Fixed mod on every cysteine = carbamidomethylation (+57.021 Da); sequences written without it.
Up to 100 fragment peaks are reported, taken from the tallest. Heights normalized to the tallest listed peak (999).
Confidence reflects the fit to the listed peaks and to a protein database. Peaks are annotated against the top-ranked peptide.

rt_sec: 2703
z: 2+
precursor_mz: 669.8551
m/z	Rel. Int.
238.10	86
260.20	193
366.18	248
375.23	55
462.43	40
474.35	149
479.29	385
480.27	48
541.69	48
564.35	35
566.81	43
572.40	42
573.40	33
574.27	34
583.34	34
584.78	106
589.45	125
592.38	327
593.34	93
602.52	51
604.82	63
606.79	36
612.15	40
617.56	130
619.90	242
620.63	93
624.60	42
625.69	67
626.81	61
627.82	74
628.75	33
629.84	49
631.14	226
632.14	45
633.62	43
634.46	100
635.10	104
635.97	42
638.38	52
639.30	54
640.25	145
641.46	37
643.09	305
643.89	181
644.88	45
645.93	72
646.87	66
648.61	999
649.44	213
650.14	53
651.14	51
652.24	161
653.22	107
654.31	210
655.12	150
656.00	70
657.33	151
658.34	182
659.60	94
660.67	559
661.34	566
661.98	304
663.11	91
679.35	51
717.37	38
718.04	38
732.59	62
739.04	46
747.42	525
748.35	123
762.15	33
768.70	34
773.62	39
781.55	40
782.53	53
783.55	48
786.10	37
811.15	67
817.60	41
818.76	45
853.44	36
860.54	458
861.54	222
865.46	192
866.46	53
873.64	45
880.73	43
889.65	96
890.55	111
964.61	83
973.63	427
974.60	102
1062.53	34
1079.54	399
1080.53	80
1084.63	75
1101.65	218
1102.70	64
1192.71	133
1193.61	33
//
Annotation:
* 238.10 = b2
* 260.20 = y2
* 366.18 = b3
* 375.23 = y3
* 474.35 = y4
* 479.29 = b4
* 480.27 = b4 M+1
* 564.35 = a5
* 572.40 = y5-NH3
* 574.27 = b5-H2O
* 589.45 = y5
* 592.38 = b5
* 593.34 = b5 M+1
* 619.90 = y11²⁺
* 660.67 = precursor-H2O²⁺
* 679.35 = b6
* 747.42 = y7
* 748.35 = y7 M+1
* 860.54 = y8
* 861.54 = y8 M+1
* 865.46 = b8
* 866.46 = b8 M+1
* 964.61 = b9
* 973.63 = y9
* 974.60 = y9 M+1
* 1062.53 = b10-NH3
* 1079.54 = b10
* 1080.53 = b10 M+1
* 1084.63 = y10-NH3
* 1101.65 = y10
* 1102.70 = y10 M+1
* 1192.71 = b11
* 1193.61 = b11 M+1
ID: (carb)-GHQLLSADVDIK (confidence 0.85)
Mass error: +1.3 ppm; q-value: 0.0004

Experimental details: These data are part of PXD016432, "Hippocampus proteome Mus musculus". This one is from Mus musculus. The proteins were cleaved with trypsin. Acquisition: CID on Orbitrap Fusion ETD. Fragment tolerance: 0.5 m/z.